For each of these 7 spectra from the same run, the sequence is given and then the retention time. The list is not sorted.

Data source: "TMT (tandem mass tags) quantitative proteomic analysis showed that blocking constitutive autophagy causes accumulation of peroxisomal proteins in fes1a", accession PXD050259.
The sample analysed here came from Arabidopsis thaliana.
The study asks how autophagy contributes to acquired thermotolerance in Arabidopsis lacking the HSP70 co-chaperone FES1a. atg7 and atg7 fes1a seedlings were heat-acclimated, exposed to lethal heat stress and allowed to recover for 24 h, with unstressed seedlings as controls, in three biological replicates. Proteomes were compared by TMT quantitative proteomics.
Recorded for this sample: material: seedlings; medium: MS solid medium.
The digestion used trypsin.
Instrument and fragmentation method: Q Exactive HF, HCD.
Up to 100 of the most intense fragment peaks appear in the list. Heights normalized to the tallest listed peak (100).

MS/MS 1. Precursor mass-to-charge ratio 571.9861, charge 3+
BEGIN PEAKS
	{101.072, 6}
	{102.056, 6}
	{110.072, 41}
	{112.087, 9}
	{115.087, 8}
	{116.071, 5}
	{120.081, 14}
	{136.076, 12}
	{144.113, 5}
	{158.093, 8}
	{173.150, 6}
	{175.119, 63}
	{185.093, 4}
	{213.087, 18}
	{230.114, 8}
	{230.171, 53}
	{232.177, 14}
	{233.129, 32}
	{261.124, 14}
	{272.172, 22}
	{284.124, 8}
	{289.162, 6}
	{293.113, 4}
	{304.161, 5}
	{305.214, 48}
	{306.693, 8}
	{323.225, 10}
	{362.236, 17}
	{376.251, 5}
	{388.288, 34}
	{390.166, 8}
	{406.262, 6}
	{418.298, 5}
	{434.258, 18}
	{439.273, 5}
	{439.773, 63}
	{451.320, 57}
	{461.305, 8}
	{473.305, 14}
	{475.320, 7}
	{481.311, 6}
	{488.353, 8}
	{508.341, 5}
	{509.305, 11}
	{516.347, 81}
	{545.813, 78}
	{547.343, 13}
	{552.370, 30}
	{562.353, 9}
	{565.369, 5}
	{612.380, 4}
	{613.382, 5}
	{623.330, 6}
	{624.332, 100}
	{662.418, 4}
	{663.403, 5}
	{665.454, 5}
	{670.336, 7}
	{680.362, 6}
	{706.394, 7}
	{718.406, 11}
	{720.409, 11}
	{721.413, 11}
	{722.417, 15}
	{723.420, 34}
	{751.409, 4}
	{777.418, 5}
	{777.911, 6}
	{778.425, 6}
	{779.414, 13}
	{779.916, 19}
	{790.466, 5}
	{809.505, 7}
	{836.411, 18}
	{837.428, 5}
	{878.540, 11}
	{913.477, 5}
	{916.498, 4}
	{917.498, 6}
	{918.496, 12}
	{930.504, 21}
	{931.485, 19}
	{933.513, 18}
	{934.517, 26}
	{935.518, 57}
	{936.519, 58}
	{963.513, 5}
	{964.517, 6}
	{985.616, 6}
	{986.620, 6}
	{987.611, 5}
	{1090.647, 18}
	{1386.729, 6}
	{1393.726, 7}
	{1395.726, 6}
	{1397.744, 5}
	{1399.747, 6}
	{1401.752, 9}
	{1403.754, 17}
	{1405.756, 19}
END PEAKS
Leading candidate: [TMTpro]-GFDPDAAK[TMTpro]ER (confidence 99%)
Peak identities: b3 at 624.332; y7²⁺ at 545.813; y1 at 175.119; y5²⁺ at 439.773; intact tag at 305.214; b5 at 836.411; b1 at 362.236; imm(F) at 120.081; b2 at 509.305; y5 at 878.540; imm(R-NH3) at 112.087; y1-NH3 at 158.093; int. PDA at 284.124; imm(E) at 102.056; a2 at 481.311; y2 at 304.161
Elution time: 38.4 minutes

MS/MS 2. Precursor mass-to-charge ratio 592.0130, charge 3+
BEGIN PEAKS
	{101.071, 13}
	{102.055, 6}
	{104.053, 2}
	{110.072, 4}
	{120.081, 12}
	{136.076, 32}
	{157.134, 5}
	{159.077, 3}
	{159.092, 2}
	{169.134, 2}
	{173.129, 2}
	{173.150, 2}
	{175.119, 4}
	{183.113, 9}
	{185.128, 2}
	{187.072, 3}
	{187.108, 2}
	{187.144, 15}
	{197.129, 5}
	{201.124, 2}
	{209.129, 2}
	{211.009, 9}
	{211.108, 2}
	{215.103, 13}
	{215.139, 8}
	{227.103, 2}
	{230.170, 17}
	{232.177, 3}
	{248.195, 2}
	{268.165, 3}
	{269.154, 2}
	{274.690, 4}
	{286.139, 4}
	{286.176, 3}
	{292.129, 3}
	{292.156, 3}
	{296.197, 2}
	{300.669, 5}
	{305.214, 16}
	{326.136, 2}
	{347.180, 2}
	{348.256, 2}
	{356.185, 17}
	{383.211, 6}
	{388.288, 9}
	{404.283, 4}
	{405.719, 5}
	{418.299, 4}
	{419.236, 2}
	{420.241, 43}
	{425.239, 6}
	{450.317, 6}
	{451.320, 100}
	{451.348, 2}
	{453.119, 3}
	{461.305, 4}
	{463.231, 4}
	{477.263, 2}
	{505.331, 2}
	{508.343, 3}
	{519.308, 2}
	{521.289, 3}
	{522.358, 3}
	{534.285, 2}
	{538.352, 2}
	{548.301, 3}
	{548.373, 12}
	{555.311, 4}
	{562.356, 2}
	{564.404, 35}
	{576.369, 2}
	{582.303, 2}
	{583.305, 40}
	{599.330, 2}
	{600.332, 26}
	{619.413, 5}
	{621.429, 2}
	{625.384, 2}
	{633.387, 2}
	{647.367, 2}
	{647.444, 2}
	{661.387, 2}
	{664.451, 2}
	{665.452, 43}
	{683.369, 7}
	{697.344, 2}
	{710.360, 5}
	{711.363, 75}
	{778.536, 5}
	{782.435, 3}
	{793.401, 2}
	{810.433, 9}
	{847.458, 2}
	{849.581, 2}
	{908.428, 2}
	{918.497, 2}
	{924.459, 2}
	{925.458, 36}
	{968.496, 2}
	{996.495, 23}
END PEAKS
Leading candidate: [TMTpro]-DYQVDAITLK[TMTpro] (confidence 99%)
Peak identities: y1 at 451.320; b3 at 711.363; b1 at 420.241; y3 at 665.452; b2 at 583.305; b5 at 925.458; y2 at 564.404; imm(Y) at 136.076; b6 at 996.495; intact tag at 305.214; int. IT-CO at 187.144; int. VD at 215.103; imm(Q) at 101.071; b4 at 810.433; int. IT at 215.139; a3 at 683.369; int. IT-H2O at 197.129; int. AI-CO at 157.134; y4 at 778.536; a2 at 555.311; int. VDA at 286.139; int. DA-CO at 159.077; int. DA at 187.072; int. AIT at 286.176; int. YQ at 292.129; int. AIT-H2O at 268.165; a4 at 782.435; y3-H2O at 647.444; b4-NH3 at 793.401; b5-NH3 at 908.428; int. AI at 185.128; a6 at 968.496; int. VD-CO at 187.108
Elution time: 67.6 minutes

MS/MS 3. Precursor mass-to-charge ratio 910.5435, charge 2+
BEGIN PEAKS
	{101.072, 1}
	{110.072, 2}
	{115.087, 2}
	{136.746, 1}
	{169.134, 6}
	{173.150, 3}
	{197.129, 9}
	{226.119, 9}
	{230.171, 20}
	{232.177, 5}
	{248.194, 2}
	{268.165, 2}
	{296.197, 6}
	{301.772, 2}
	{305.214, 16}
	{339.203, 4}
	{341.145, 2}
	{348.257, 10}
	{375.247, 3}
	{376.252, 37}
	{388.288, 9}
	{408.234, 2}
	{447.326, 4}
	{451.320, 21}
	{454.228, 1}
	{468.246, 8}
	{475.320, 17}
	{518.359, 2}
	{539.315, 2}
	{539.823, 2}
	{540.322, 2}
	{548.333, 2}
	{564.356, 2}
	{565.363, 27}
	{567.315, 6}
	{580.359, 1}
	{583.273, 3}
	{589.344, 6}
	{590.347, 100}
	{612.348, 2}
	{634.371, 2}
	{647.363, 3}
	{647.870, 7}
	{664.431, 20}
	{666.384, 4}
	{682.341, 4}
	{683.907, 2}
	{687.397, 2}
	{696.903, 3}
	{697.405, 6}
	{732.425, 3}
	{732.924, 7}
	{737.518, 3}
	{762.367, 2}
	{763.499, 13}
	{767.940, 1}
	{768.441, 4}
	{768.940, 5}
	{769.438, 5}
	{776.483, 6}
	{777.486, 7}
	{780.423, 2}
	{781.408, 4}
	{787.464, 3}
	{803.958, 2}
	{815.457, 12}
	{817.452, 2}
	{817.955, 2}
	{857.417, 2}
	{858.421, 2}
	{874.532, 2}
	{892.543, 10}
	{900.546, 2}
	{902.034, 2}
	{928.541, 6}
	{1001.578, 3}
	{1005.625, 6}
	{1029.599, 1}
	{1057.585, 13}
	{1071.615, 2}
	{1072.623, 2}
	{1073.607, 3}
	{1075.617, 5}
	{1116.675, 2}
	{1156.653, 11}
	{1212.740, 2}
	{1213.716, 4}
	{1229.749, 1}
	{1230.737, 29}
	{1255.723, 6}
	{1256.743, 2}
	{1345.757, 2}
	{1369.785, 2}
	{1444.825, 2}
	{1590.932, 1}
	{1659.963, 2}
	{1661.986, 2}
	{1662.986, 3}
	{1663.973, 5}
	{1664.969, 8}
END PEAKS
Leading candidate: [TMTpro]-AVDPQLEVVNK[TMTpro] (confidence 99%)
Peak identities: b3 at 590.347; b1 at 376.252; y8 at 1230.737; y2 at 565.363; y1 at 451.320; y3 at 664.431; b2 at 475.320; intact tag at 305.214; b7 at 1057.585; y4 at 763.499; b5 at 815.457; b8 at 1156.653; y5 at 892.543; a1 at 348.257; int. PQ at 226.119; int. PQLE at 468.246; int. PQLEV at 567.315; y6 at 1005.625; b6 at 928.541; b9 at 1255.723; int. PQL at 339.203; int. PQLEVV at 666.384; a2 at 447.326; y8-NH3 at 1213.716; a5 at 787.464; y9 at 1345.757; y10 at 1444.825; a6 at 900.546; int. DPQ at 341.145; precursor-NH3²⁺ at 902.034; b4 at 687.397; y5-H2O at 874.532; y2-NH3 at 548.333; int. DPQL at 454.228; imm(Q) at 101.072
Elution time: 57.4 minutes

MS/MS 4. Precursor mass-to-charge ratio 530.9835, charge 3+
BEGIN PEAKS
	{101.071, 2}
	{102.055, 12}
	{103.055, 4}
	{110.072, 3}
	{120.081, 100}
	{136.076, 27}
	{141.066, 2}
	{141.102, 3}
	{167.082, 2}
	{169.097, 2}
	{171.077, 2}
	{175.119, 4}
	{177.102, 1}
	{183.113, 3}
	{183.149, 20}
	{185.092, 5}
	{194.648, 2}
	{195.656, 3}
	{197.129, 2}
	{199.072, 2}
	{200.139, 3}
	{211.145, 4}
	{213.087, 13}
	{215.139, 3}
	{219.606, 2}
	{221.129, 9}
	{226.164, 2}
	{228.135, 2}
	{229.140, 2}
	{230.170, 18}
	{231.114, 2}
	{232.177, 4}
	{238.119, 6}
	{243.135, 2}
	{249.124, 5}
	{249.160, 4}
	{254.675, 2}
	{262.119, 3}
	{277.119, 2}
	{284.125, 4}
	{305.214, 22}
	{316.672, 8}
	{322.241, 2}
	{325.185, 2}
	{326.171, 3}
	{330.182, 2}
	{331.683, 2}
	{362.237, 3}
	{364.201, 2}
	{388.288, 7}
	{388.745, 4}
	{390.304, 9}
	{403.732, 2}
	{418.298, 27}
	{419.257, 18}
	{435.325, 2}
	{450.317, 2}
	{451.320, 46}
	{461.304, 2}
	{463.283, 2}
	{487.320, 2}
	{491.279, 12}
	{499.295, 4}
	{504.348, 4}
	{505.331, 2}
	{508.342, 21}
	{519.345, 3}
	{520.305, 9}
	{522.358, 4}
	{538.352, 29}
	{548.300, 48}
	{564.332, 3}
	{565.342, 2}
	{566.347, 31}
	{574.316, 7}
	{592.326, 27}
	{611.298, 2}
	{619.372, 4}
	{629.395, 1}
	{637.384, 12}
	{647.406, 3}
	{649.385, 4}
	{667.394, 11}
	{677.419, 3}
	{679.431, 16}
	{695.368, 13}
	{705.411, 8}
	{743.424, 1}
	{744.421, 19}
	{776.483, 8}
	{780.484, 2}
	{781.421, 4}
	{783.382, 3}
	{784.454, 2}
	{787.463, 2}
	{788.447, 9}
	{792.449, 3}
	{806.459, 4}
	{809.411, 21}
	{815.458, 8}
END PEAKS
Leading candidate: [TMTpro]-INPDAPLDK[TMTpro] (confidence 99%)
Peak identities: y1 at 451.320; y2 at 566.347; b1 at 418.298; intact tag at 305.214; b4 at 744.421; y3 at 679.431; a1 at 390.304; b5 at 815.458; y4 at 776.483; int. PDA at 284.125; a2 at 504.348; y4²⁺ at 388.745; int. PLD at 326.171; a5 at 787.463; y1²⁺ at 226.164; b3 at 629.395
Looks chimeric with: [TMTpro]-NEFNLESK[TMTpro]/3 at m/z 530.30, with y2 at 538.352; b2 at 548.300; y3 at 667.394; b3 at 695.368; y4 at 780.484; b4 at 809.411
Elution time: 54.4 minutes

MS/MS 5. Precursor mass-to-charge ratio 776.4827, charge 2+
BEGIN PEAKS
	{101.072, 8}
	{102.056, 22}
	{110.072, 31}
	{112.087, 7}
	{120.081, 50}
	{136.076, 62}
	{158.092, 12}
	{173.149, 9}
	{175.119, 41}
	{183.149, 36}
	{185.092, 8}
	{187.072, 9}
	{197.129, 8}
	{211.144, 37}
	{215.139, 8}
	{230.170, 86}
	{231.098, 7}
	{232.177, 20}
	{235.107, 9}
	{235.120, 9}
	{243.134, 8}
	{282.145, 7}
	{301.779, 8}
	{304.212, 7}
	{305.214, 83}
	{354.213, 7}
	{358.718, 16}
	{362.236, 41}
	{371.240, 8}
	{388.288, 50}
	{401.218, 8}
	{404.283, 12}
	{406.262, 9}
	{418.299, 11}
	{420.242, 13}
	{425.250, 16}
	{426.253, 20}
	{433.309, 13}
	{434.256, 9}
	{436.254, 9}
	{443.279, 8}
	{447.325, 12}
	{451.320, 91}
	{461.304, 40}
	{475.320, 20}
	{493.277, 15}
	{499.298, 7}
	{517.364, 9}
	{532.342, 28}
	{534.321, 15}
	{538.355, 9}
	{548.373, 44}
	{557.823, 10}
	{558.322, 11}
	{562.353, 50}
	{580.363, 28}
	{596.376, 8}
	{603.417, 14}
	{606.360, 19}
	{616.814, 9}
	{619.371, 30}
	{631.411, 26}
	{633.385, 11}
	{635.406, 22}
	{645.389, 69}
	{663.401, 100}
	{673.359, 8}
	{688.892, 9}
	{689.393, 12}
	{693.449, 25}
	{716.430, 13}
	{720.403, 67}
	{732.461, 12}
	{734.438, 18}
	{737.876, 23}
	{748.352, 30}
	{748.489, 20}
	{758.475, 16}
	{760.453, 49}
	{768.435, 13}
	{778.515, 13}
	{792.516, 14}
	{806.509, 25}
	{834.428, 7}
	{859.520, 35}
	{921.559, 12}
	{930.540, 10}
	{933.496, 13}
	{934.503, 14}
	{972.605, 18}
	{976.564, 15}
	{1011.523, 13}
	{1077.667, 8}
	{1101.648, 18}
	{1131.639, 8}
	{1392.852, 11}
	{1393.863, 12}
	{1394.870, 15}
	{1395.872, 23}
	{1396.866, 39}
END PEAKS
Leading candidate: [TMTpro]-GLGVEVLEK[TMTpro] (confidence 99%)
Peak identities: y1 at 451.320; intact tag at 305.214; y2-H2O at 562.353; b5 at 760.453; b1 at 362.236; b6 at 859.520; b3 at 532.342; y2 at 580.363; b4 at 631.411; y3 at 693.449; imm(E) at 102.056; b2 at 475.320; b7 at 972.605; b8 at 1101.648; a4 at 603.417; y4 at 792.516; y1-H2O at 433.309; y5 at 921.559; a5 at 732.461; a2 at 447.325
Elution time: 69.3 minutes

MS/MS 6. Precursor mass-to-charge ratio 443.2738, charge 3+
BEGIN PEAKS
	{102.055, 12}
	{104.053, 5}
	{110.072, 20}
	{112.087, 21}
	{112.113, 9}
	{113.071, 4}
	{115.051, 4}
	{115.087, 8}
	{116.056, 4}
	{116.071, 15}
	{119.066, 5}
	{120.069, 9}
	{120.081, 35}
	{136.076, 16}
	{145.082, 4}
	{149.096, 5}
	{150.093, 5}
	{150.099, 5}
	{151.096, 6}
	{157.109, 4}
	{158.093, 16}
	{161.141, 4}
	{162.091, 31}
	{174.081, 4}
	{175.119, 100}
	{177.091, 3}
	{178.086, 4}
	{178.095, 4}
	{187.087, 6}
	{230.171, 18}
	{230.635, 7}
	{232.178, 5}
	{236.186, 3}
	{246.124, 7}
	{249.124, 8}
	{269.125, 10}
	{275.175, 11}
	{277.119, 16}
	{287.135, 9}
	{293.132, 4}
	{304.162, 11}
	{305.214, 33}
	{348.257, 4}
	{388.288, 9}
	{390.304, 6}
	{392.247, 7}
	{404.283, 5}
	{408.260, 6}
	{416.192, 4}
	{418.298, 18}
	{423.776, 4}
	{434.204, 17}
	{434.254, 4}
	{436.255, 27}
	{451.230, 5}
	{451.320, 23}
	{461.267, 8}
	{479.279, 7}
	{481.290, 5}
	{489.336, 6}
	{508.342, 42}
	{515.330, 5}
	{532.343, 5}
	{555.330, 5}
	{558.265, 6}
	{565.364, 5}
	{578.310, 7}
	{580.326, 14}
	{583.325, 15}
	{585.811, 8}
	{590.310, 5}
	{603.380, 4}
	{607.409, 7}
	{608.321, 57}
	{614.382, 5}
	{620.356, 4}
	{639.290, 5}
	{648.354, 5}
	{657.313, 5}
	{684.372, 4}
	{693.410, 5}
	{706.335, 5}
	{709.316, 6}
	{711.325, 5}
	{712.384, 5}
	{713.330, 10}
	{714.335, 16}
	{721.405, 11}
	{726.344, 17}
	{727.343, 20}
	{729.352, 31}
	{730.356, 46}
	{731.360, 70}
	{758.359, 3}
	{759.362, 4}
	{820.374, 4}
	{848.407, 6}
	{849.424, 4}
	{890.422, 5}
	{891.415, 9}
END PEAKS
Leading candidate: [TMTpro]-SSEIVGK[TMTpro] (confidence 99%)
Peak identities: b3 at 608.321; y2 at 508.342; intact tag at 305.214; y1 at 451.320; a3 at 580.326; imm(E) at 102.055; b4 at 721.405; b2-H2O at 461.267; b1 at 392.247; b2 at 479.279; y3 at 607.409; a4 at 693.410; b3-H2O at 590.310
Elution time: 37.7 minutes

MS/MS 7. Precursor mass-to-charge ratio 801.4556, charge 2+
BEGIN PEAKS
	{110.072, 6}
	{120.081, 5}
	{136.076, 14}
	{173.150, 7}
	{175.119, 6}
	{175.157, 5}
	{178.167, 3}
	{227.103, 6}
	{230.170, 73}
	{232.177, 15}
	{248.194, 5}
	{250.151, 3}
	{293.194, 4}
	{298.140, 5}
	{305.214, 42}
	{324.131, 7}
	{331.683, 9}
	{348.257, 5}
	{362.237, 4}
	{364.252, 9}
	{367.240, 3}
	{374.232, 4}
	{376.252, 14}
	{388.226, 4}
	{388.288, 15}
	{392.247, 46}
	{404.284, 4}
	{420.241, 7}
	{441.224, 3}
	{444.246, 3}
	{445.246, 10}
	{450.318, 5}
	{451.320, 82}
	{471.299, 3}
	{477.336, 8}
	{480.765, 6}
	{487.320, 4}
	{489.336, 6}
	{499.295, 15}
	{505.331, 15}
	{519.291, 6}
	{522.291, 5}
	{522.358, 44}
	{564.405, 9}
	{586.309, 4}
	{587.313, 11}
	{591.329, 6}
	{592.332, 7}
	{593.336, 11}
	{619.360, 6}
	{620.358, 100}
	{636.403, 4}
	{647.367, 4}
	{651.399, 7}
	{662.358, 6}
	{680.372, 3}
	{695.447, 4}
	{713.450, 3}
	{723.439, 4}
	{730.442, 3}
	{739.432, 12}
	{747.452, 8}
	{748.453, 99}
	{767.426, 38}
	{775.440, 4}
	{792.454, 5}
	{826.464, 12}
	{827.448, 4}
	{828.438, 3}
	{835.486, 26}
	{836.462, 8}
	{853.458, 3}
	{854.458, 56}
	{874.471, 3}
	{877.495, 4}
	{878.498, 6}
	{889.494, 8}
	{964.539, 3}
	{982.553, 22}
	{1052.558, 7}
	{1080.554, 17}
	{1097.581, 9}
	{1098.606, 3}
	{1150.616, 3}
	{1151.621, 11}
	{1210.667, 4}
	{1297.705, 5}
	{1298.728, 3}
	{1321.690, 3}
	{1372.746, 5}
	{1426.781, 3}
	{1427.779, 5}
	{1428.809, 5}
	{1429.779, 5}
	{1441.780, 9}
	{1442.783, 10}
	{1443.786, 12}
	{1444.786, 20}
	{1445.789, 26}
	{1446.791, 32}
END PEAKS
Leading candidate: [TMTpro]-SLDFSPEAK[TMTpro] (confidence 99%)
Peak identities: b3 at 620.358; y4 at 748.453; y1 at 451.320; b5 at 854.458; b1 at 392.247; y2 at 522.358; intact tag at 305.214; b4 at 767.426; y5 at 835.486; y6 at 982.553; b7 at 1080.554; b2 at 505.331; a5 at 826.464; a4 at 739.432; a1 at 364.252; y7 at 1097.581; a2 at 477.336; y3 at 651.399; a7 at 1052.558; int. PE at 227.103; int. PEA at 298.140; imm(F) at 120.081; precursor-H2O²⁺ at 792.454; b2-H2O at 487.320; y8 at 1210.667; y4-H2O at 730.442; y6-H2O at 964.539
Elution time: 58.4 minutes